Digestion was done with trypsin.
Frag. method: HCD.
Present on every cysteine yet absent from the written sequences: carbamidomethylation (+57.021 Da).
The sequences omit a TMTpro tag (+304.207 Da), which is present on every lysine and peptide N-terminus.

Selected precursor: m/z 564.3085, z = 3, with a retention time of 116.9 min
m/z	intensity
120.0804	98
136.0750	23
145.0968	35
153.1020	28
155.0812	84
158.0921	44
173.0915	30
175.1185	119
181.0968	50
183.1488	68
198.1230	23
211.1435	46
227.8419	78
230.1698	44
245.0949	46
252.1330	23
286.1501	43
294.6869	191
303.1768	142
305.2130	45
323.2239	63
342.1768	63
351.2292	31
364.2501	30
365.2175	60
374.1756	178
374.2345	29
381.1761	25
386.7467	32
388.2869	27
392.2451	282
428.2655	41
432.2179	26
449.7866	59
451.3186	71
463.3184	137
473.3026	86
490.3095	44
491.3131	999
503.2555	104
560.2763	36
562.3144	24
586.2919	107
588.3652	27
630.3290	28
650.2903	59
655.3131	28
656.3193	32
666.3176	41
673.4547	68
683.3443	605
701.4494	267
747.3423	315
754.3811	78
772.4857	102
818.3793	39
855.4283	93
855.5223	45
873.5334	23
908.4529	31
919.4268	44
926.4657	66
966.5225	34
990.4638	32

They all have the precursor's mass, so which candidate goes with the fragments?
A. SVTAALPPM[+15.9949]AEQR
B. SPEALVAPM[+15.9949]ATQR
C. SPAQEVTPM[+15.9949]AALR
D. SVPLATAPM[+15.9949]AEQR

D, SVPLATAPM[+15.9949]AEQR. For the b and y ions, the match counts are 10 for A, 3 for B, 2 for C and 17 for D.

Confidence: 99%
Peak labels: b2 at 491.3131; y6-64 at 683.3443; y6 at 747.3423; b1 at 392.2451; b4 at 701.4494; y6^2 at 374.1756; y2 at 303.1768; a2 at 463.3184; y1 at 175.1185; y5-64 at 586.2919; y4 at 503.2555; b5 at 772.4857; y8-64 at 855.4283; b2-18 at 473.3026; internal-AT-18 at 155.0812; y7-64 at 754.3811; internal-PL-28 at 183.1488; a4 at 673.4547; y9-64 at 926.4657; y6-64^2 at 342.1768; y5 at 650.2903; internal-PM[+15.9949] at 245.0949; internal-PL at 211.1435; cleaved tag at 305.2130; b6-18 at 855.5223; y8 at 919.4268; y1-17 at 158.0921; y2-17 at 286.1501; y7 at 818.3793; internal-AT-28 at 145.0968; y9 at 990.4638; internal-AT at 173.0915; a1 at 364.2501; b3 at 588.3652; y3 at 432.2179; y4^2 at 252.1330; b6 at 873.5334